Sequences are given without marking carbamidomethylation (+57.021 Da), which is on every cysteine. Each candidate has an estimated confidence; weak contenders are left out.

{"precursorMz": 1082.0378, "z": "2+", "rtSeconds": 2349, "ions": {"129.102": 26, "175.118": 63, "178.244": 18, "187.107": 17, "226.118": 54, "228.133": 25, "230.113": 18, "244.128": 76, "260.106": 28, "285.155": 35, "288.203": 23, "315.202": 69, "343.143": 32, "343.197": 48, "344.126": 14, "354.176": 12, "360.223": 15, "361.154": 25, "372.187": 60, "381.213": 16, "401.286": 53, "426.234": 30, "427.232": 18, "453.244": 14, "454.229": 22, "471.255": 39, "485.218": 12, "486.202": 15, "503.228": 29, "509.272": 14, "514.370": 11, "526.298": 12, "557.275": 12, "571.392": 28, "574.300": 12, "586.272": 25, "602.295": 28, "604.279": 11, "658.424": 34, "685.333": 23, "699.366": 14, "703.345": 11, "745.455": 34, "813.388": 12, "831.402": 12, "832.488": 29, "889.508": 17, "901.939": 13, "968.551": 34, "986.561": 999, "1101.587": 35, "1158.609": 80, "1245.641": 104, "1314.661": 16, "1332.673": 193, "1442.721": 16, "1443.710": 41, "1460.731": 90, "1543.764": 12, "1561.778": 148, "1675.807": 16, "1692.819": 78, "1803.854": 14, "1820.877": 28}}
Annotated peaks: 175.118 [y1], 288.203 [y2], 401.286 [y3], 514.370 [y4], 571.392 [y5], 658.424 [y6], 745.455 [y7], 832.488 [y8], 889.508 [y9], 986.561 [y10], 1101.587 [y11], 1158.609 [y12], 1245.641 [y13], 1332.673 [y14], 1460.731 [y15], 1561.778 [y16], 1692.819 [y17], 1820.877 [y18], 187.107 [b2], 244.128 [b3], 343.197 [b4], 471.255 [b5], 602.295 [b6], 703.345 [b7], 831.402 [b8], 968.551 [y10-18], 1314.661 [y14-18], 1442.721 [y15-18], 1443.710 [y15-17], 1543.764 [y16-18], 1803.854 [y18-17], 901.939 [y18-18^2], 226.118 [b3-18], 453.244 [b5-18], 454.229 [b5-17], 685.333 [b7-18], 813.388 [b8-18], 315.202 [a4], 574.300 [a6], 228.133 [int(VQ)], 230.113 [int(TQ)], 260.106 [int(QM)], 285.155 [int(GVQ)], 343.143 [int(QMT-18)], 361.154 [int(QMT)], 372.187 [int(SGVQ)]
Rank 1: VSGVQMTQSSGDPGSSSGILIR (0.99)
Monoisotopic mass: 2162.0637 Da
Precursor mass error: -1.2 ppm
Explained intensity: 90%
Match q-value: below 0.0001
Residues the ladder does not order: V1-S2

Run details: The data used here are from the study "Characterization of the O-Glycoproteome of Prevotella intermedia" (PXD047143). Origin (species): Prevotella intermedia ATCC 25611 = DSM 20706. Recorded for this sample: strain: ATCC 25611. Cleavage enzyme: trypsin. Note that the instrument was Orbitrap Fusion Lumos.